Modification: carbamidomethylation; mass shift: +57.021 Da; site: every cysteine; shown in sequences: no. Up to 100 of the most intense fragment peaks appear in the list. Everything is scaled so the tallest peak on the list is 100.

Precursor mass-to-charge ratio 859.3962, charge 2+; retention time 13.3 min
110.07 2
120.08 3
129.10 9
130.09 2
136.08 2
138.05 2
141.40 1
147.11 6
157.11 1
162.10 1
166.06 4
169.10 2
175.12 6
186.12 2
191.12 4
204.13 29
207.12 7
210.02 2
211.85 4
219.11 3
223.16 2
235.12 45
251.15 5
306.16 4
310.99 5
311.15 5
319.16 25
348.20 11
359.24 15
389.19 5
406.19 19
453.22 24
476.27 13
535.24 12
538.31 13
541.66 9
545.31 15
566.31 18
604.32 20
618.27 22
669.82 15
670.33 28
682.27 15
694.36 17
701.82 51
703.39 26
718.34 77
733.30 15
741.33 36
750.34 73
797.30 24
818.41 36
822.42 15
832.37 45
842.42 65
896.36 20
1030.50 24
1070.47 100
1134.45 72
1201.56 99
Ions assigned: y1 +K (147.11), y2 +G (204.13), y3 +N(deam) (319.16), y4 +S (406.19), y5 +E (535.24), y6 +M(ox) (682.27), y7 +D (797.30), y8 +V (896.36), y12^2+ (701.82), y13^2+ +P (750.34), b2 +FA (219.11), b4 +PH (453.22), b5 +I (566.31), b6 +Q (694.36), b7 +Q (822.42), y1-H2O (129.10), y1-NH3 (130.09), y2-H2O (186.12), y6-CH4SO (618.27), y11-CH4SO (1201.56), y13-CH4SO^2+ (718.34), y13-H2O^2+ (741.33), a2 (191.12), a5 (538.31), int(APH) (306.16), int(PHI) (348.20), int(PHIQQ) (604.32), int(PHIQQV) (703.39), immonium H (110.07), immonium F (120.08)
Best match: FAPHIQQVDM(ox)ESN(deam)GK
Reliability: 0.99
PTMs: oxidation on M10 and deamidation on N13
Formula: C73H112N20O26S
Calculated mass: 1716.7777 Da
Mass error: +0.1 ppm
Matched intensity: 55%
Order not fixed by the main ion series: F1-A2

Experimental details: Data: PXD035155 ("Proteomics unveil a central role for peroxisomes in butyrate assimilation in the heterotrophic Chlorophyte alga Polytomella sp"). The sample material stems from Polytomella sp. SAG 198.80. Experimental condition: strain: SAG 198.80; material: cells; medium: HAP medium with acetate (1 gC/L); time: exponential growth phase. Digestion protease: trypsin. Mass spectrometer used: Q Exactive HF.